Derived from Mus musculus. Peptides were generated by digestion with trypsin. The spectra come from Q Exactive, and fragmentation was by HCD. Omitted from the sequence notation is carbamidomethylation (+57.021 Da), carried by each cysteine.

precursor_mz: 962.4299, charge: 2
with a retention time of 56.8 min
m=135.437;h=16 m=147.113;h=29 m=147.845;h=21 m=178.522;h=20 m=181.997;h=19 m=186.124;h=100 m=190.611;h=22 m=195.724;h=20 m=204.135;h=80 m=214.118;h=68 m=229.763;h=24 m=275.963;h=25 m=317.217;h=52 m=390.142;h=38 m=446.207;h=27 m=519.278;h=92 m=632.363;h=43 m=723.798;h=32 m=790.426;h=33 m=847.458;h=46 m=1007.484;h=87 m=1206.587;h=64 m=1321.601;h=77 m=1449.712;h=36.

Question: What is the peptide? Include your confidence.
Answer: NVTCQDAQCGGTLSDLGK [high, 99%]

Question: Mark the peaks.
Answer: 147.113: y1+, 186.124: a2+, 204.135: y2+, 214.118: b2+, 317.217: y3+, 390.142: int(TCQ), 519.278: y5+, 632.363: y6+, 790.426: y8+, 847.458: y9+, 1007.484: y10+, 1206.587: y12+, 1321.601: y13+

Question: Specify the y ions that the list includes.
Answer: y1, y2, y3, y5, y6, y8, y9, y10, y12 and y13.

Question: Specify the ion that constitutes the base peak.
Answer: m/z 186.124 is a2+: the first 2 residues (NV), charge 1+, minus CO.